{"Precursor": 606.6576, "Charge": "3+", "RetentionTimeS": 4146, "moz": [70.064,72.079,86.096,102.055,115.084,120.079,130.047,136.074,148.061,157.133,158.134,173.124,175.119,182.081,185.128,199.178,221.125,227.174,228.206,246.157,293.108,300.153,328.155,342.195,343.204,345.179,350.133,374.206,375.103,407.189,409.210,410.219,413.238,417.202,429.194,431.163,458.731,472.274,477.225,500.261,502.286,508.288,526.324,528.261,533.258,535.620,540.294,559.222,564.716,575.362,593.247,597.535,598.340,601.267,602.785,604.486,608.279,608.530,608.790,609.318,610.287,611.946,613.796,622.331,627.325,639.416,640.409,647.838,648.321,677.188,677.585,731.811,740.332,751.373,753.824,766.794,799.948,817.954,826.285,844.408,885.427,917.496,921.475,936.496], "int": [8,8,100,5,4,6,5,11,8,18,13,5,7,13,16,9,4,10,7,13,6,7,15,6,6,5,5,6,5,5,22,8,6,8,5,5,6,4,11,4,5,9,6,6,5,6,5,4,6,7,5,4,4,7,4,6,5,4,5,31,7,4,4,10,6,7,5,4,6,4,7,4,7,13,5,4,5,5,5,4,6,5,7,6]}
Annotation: 175.119: y1; 246.157: y2; 508.288: y4; 622.331: y5; 751.373: y6; 921.475: y8; 185.128: b2; 300.153: b3; 413.238: b4; 526.324: b5; 639.416: b6; 936.496: b9-H2O; 157.133: a2; 429.194: LEEG internal; 72.079: V immonium; 86.096: L/I immonium; 102.055: E immonium; 136.074: Y immonium
Proposed peptide: ALDLLLEEGLENVYAR (confidence 99%)
Chemical formula: C81H132N20O27; Neutral mass: 1816.951 Da; Order taken from the database: A1-L2, G9-L10, V13-Y14

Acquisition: Biological source: Methylotuvimicrobium alcaliphilum 20Z. The study asks how a Methylotuvimicrobium alcaliphilum strain adapted by laboratory evolution to tolerate rhamnolipids differs from its parent when grown on methane without rhamnolipids. The wild-type and adapted (DASS) strains were grown in triplicate in Pi medium under methane–air, and cells were harvested at 24 and 48 h for whole-proteome analysis. Proteomic results were combined with metabolite and fatty acid measurements. Experimental condition: material: cells; medium: Pi medium with methane. Digestion was done with trypsin. MS/MS acquired on 6550 iFunnel Q-TOF LC/MS.